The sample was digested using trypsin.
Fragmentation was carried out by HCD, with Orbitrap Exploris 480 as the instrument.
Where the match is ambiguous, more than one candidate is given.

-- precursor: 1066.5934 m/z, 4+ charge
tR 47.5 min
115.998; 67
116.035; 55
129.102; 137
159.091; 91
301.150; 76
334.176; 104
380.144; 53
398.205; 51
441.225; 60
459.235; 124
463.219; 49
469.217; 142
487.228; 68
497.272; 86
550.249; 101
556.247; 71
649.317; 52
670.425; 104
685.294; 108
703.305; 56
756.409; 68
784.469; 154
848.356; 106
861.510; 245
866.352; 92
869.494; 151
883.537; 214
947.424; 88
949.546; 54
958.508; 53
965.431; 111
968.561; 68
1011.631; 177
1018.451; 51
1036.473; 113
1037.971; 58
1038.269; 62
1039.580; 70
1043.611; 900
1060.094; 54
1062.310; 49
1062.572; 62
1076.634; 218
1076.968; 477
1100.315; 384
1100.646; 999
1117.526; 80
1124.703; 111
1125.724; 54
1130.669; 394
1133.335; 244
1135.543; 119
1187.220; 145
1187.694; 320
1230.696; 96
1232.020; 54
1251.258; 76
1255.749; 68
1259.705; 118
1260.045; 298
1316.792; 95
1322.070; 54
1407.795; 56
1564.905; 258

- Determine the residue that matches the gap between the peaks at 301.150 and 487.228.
  The distance between the peaks is 186.078, which fits the residue mass of tryptophan (W), 186.079.

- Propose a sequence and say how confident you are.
  GVGSWSEYVAVPSVNVMKLPVKVDPVQAAMLKVNPLTALR - 99%

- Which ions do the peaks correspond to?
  [(129.102, "a2"), (159.091, "immonium W"), (301.150, "b4"), (334.176, "int(YVA)"), (380.144, "int(SEY)"), (398.205, "int(PSVN)"), (459.235, "a5"), (463.219, "int(EYVA)"), (469.217, "b5-H2O"), (487.228, "b5"), (497.272, "int(PSVNV)"), (556.247, "b6-H2O"), (670.425, "y6"), (685.294, "b7-H2O"), (703.305, "b7"), (784.469, "y7"), (848.356, "b8-H2O"), (861.510, "y16++"), (866.352, "b8"), (883.537, "y8"), (947.424, "b9-H2O"), (965.431, "b9"), (968.561, "y18++"), (1011.631, "y9"), (1018.451, "b10-H2O"), (1036.473, "b10"), (1043.611, "y29+++"), (1076.634, "y30+++"), (1076.968, "y30+++ M+1"), (1100.315, "y31+++"), (1100.646, "y31+++ M+1"), (1117.526, "b11-H2O"), (1124.703, "y10"), (1130.669, "y21++"), (1133.335, "y32+++"), (1135.543, "b11"), (1187.220, "y22++"), (1187.694, "y33+++"), (1230.696, "y34+++"), (1251.258, "y23++"), (1255.749, "y11"), (1259.705, "y35+++"), (1260.045, "y35+++ M+1"), (1316.792, "y24++"), (1564.905, "y29++")]

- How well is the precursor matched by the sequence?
  The calculated m/z comes out at 1066.5904, for an error of +2.9 ppm.

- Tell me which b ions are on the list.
  b4, b5, b7, b8, b9, b10 and b11.

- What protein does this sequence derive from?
  enoyl-[acyl-carrier-protein] reductase (Amuc_1190, B2URD0), residues 94 to 133.